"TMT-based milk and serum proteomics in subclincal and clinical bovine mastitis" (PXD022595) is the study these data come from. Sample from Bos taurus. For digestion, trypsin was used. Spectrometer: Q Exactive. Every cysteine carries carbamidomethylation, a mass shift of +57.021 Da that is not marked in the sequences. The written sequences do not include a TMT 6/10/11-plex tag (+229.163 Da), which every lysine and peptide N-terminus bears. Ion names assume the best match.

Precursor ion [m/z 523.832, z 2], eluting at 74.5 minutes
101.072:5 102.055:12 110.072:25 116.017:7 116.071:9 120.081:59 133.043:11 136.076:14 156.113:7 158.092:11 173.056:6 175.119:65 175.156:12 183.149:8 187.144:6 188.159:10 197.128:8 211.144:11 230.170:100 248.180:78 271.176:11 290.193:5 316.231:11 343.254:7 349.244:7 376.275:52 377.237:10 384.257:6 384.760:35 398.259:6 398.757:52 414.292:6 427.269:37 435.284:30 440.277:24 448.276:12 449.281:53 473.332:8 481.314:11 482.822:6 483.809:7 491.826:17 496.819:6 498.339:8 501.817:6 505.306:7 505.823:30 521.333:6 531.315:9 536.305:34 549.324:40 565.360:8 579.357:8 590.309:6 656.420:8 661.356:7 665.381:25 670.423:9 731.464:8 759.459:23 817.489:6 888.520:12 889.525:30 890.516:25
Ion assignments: 175.12 [y1 +R], 498.34 [y4 +PLI], 670.42 [y6 +AT], 377.24 [b1 +F], 448.28 [b2 +A], 549.32 [b3 +T], 759.46 [b5 +PL], 158.09 [y1-NH3], 271.18 [y2-NH3], 384.26 [y3-NH3], 481.31 [y4-NH3], 531.32 [b3-H2O], 349.24 [a1], 731.46 [a5], 120.08 [imm F], 230.17 [intact tag]
Possible peptides:
1) FATPLIR | strong
Mods: only the fixed ones
Chemical formula: C47[13C]4H84N11[15N]O11
Matched intensity: 32%
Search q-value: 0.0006
Neutral mass: 1045.649 Da
Peptide ends: one end was not made by the enzyme
Order not shown by the fragments: P4-L5